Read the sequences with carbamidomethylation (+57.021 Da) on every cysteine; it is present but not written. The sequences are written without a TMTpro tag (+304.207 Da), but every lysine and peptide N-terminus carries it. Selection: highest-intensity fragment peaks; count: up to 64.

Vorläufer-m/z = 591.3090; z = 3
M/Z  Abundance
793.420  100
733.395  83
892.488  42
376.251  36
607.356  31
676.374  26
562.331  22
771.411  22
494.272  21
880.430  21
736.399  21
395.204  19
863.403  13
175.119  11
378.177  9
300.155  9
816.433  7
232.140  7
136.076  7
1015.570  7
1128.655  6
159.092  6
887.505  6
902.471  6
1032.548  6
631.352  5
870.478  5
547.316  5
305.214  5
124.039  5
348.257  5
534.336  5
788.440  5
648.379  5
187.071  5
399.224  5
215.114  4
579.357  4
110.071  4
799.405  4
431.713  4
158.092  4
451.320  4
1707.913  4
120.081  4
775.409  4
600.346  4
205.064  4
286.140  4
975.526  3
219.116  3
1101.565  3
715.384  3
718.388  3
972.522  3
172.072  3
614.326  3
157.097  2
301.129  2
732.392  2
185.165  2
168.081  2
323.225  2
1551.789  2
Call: AWNGM(+15.99)VGELVYGR
Assignment confidence: 99%
Modified residues: oxidation on M5
Precursor error: +0.2 ppm
Matched intensity: 82%
Protein match: Glutamate receptor 1 (Gria1, P19490)
Location: 473-485
Organism: Rattus norvegicus
Residues the ladder does not order: none
Peak assignments:
793.420  y7
733.395  b4
892.488  y8
376.251  b1
607.356  y5
676.374  b3
562.331  b2
494.272  y4
880.430  b5
736.399  y6
395.204  y3
863.403  b5-17
175.119  y1
378.177  y3-17
300.155  internal-GEL
816.433  b5-64
232.140  y2
136.076  Imm-Y
159.092  Imm-W
1032.548  y10-64
305.214  whole tag
348.257  a1
534.336  a2
648.379  a3
187.071  internal-GE
399.224  internal-VGEL
215.114  y2-17
158.092  y1-17
775.409  y7-18
205.064  internal-GM(+15.99)
286.140  internal-VGE
975.526  y9-64
1101.565  b8-64
715.384  b4-18
718.388  y6-18
972.522  b7-64
172.072  internal-NG
157.097  internal-VG
301.129  internal-WN

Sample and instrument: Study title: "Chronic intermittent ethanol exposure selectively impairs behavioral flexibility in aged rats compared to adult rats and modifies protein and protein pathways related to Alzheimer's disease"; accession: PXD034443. The sample under study is from Rattus norvegicus. Recorded for this sample: material: hippocampus; time: aged (70 weeks old at start); tmt mix: ethanol gavage and water gavage rats; fraction: 6. Proteolysis: trypsin. Mass spectrometer: Q Exactive HF.